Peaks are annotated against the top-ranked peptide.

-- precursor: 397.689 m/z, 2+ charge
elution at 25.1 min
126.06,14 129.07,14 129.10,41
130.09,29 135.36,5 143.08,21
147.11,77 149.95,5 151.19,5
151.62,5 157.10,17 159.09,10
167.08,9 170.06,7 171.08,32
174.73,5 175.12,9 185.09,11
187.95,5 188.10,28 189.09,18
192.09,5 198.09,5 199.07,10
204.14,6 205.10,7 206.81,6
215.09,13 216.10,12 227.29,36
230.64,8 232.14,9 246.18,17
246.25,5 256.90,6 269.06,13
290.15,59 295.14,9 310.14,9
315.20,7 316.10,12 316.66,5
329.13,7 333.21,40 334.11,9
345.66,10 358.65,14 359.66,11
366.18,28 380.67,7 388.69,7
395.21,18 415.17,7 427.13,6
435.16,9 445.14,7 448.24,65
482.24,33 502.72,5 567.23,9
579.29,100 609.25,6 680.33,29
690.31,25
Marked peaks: 147.11 is y1 +K | 246.18 is y2 +V | 333.21 is y3 +S | 448.24 is y4 +D | 579.29 is y5 +M | 290.15 is y5^2+ | 680.33 is y6 +T | 216.10 is b2 +NT | 129.10 is y1-18 | 130.09 is y1-17 | 315.20 is y3-18 | 198.09 is b2-18 | 199.07 is b2-17 | 329.13 is b3-18 | 445.14 is b4-17 | 188.10 is a2 | 388.69 is precursor-18^2+ | 316.10 is int. MDS-18 | 334.11 is int. MDS | 435.16 is int. TMDS
Candidate sequences:
1) NTMDSVK | confident
Modified residues: none | Chemical formula: C31H55N9O13S | Calculated mass: 793.3640 Da | Backbone bonds with an ion: 6 of 6 | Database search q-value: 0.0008 | Measured neutral mass: 793.363 Da | Order not shown by the fragments: none

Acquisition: The sample under study is from Arabidopsis thaliana. Recorded for this sample: strain: Col-0; material: seedlings, 7-day-old; extract: streptavidin pull-down of biotinylated proteins, on-bead trypsin digest. Proteins were digested with trypsin. Fragmentation was carried out by HCD, with Orbitrap Exploris 480 as the instrument.